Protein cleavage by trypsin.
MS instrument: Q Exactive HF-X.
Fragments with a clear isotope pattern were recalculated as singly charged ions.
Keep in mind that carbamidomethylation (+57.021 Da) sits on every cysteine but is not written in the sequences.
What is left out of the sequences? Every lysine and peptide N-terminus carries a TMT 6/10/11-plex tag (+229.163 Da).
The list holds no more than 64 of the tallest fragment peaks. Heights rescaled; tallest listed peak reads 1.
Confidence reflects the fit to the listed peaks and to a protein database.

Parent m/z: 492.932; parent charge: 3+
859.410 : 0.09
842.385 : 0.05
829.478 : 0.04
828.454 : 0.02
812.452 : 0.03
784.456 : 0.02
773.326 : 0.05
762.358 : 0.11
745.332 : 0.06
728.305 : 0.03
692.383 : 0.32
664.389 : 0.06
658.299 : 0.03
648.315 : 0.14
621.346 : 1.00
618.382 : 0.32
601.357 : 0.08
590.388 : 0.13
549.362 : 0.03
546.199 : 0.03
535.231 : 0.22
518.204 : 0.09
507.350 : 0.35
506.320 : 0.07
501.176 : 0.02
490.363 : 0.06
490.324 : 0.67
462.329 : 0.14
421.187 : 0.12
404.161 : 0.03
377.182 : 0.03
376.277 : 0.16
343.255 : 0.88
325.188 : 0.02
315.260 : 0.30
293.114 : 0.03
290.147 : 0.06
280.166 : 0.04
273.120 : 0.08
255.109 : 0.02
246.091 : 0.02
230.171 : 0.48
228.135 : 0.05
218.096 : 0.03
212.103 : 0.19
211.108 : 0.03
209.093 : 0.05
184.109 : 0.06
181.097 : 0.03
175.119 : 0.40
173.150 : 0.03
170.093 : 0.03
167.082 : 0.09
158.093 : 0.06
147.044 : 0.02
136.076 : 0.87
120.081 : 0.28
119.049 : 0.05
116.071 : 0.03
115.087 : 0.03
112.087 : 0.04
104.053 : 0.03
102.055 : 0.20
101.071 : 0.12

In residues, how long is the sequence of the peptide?
The peptide has 10 residues.

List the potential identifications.
#1 LFQPNLNMDR, near certain, 99%

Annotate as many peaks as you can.
| m/z | ion |
|---|---|
| 175.119 | y1 |
| 290.147 | y2 |
| 421.187 | y3 |
| 535.231 | y4 |
| 648.315 | y5 |
| 762.358 | y6 |
| 859.410 | y7 |
| 343.255 | b1 |
| 490.324 | b2 |
| 618.382 | b3 |
| 829.478 | b5 |
| 158.093 | y1-NH3 |
| 273.120 | y2-NH3 |
| 404.161 | y3-NH3 |
| 518.204 | y4-NH3 |
| 745.332 | y6-NH3 |
| 842.385 | y7-NH3 |
| 601.357 | b3-NH3 |
| 812.452 | b5-NH3 |
| 315.260 | a1 |
| 462.329 | a2 |
| 590.388 | a3 |
| 184.109 | PN-CO internal |
| 212.103 | PN internal |
| 218.096 | NM-CO internal |
| 228.135 | NL internal |
| 246.091 | NM internal |
| 325.188 | PNL internal |
| 101.071 | immonium Q |
| 104.053 | immonium M |
| 112.087 | immonium R-NH3 |
| 120.081 | immonium F |
| 230.171 | whole tag |

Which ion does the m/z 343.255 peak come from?
m/z 343.255 = b1; the first residue (L), charge 1+.